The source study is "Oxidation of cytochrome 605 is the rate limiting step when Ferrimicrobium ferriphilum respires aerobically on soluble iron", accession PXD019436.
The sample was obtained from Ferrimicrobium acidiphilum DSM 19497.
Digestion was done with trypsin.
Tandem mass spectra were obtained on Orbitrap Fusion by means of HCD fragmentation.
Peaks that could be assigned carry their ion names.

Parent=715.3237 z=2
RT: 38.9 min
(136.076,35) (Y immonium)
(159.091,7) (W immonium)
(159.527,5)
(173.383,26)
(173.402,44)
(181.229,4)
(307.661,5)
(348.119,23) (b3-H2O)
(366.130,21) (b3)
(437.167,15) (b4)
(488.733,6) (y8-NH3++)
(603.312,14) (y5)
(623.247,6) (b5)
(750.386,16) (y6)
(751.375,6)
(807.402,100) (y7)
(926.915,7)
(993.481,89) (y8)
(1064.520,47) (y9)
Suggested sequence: DSYAWGFEELGR - 90%
Modifications: none | Mass error: +1.3 ppm | Share of listed intensity explained: 80% | Bond coverage: 5 of 11 | Source protein: DUF885 domain-containing protein (FEAC_05090, A0A0D8FX93) | Position in protein: 245-256 | Taxon: Ferrimicrobium acidiphilum | Order taken from the database: D1-Y3, E8-R12